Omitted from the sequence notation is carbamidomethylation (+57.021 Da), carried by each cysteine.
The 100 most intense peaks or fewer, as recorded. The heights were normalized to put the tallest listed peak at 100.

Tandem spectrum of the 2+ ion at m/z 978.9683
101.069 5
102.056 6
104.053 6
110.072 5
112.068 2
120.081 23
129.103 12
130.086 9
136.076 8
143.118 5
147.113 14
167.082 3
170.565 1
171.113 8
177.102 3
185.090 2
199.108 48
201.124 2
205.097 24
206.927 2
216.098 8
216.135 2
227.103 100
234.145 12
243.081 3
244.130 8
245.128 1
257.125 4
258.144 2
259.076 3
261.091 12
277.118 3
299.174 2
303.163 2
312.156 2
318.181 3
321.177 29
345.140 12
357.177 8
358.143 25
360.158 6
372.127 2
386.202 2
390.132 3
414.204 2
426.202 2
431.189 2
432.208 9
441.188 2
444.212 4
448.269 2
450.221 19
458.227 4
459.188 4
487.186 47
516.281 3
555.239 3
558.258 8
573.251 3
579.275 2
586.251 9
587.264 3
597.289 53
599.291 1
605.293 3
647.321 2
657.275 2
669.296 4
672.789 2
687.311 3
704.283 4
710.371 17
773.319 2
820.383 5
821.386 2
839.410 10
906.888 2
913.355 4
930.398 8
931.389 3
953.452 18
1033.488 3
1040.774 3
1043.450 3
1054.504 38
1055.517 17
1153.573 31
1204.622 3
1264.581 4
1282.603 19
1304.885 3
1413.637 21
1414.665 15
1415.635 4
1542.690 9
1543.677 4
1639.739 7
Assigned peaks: 102.056: imm E, 104.053: imm M, 120.081: imm F, 129.103: y1-H2O, 130.086: y1-NH3, 143.118: GL-CO internal, 147.113: y1, 171.113: GL internal, 177.102: a2, 199.108: PE-CO internal, 201.124: VT internal, 205.097: b2, 216.098: TN internal, 216.135: y2-H2O, 227.103: PE internal, 234.145: y2, 243.081: EM-H2O internal, 261.091: EM internal, 277.118: FE internal, 303.163: y3-H2O, 318.181: b3, 321.177: y3, 345.140: TNE internal, 357.177: NEI internal, 358.143: PEM internal, 360.158: MEV internal, 390.132: EME internal, 432.208: y4-H2O, 444.212: EVTN internal, 450.221: y4, 458.227: TNEI internal, 487.186: PEME internal, 579.275: y5-H2O, 586.251: PEMEV internal, 597.289: y5, 710.371: y6, 820.383: y14 2+, 839.410: y7, 953.452: y8, 1054.504: y9, 1153.573: y10, 1264.581: y11-H2O, 1282.603: y11, 1413.637: y12, 1542.690: y13, 1639.739: y14
Leading candidate: FGLPEMEVTNEIFESSK
Assignment confidence: 0.99
Precursor mass error: +1.7 ppm; Backbone bonds with an ion: 15 of 16; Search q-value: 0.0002; Protein: Ornithine carbamoyltransferase (argF, S6A930); Protein positions: 299-315; Order not shown by the fragments: F1-G2

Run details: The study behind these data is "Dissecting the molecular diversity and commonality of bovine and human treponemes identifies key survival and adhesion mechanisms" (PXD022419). The sample: organism: Treponema pedis; material: cell pellet. The enzyme used for digestion was trypsin. Recorded on Q Exactive.